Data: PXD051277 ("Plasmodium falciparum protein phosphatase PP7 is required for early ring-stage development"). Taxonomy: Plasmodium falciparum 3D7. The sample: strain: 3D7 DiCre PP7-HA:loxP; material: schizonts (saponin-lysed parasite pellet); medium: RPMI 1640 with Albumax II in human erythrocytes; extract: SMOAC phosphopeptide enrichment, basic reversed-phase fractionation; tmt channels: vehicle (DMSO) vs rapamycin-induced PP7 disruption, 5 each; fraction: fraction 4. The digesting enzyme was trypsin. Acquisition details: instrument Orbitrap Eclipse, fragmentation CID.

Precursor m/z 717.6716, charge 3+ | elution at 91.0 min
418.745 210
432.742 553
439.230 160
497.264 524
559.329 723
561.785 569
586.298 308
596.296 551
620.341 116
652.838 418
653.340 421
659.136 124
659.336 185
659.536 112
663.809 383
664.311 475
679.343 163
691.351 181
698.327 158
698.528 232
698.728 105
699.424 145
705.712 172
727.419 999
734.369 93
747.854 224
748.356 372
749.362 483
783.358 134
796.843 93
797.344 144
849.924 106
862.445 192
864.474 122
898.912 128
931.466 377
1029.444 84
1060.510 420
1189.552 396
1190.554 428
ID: (tmt)-LSEPAHEES(ph)IYFTYR
Conf.: near certain, 99%
Modified residues: a TMT 6/10/11-plex tag on the N-terminus and phosphorylation on S9
Formula: C92[13C]4H141N21[15N]O32P
Error: +0.2 ppm
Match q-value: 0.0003
Species: Plasmodium falciparum
Measured neutral mass: 2149.993 Da
Residues whose order the peaks leave open: L1-E3, P4-A5, T13-R15
Fragment assignments: 432.742 -> b6^2 | 439.230 -> y3 | 497.264 -> b7^2 | 559.329 -> b3 | 561.785 -> b8^2 | 586.298 -> y4 | 596.296 -> b9-H3PO4^2 | 652.838 -> b10-H3PO4^2 | 653.340 -> b10-H3PO4^2 13C | 663.809 -> y10-H3PO4^2 | 664.311 -> y10-H3PO4^2 13C | 699.424 -> a5 | 727.419 -> b5 | 734.369 -> b11-H3PO4^2 | 747.854 -> y12-H3PO4^2 | 748.356 -> y12-H3PO4^2 13C | 749.362 -> y5 | 783.358 -> b11^2 | 796.843 -> y12^2 | 797.344 -> y12^2 13C | 862.445 -> y6 | 864.474 -> b6 | 931.466 -> y7-H3PO4 | 1029.444 -> y7 | 1060.510 -> y8-H3PO4 | 1189.552 -> y9-H3PO4 | 1190.554 -> y9-H3PO4 13C